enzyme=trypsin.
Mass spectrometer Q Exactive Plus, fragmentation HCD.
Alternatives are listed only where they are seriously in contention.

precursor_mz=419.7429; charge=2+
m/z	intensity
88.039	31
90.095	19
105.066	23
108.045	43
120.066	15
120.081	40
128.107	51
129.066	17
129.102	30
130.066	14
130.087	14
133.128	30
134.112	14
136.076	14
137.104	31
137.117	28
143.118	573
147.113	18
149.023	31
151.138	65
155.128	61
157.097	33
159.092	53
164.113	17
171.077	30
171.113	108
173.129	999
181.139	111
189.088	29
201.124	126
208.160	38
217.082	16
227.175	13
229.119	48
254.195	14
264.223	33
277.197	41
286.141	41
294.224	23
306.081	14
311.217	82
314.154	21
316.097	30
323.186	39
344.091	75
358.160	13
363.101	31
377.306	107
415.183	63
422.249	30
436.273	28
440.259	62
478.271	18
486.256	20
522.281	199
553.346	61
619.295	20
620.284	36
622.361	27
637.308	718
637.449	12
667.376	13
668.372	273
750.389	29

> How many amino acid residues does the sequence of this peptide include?
It contains 8 residues.

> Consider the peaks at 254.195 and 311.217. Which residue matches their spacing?
Observed 57.022, residue mass 57.021, matched to glycine (G).

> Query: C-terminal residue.
K (lysine).

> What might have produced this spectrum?
GLDIEGVK[Label:13C(6)15N(2)]
Estimated probability: 0.99

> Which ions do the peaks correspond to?
* 143.12 = a2
* 668.37 = y6
* 171.11 = b2
* 311.22 = y3
* 415.18 = int DIEG
* 440.26 = y4
* 553.35 = y5
* 155.13 = y1
* 286.14 = b3
* 88.04 = Imm-D
* 422.25 = y4-H2O
* 137.12 = y1-H2O
* 254.20 = y2
* 358.16 = int DIE

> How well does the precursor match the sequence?
Expected m/z 419.7416; deviation +3.0 ppm.

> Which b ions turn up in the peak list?
b2 and b3.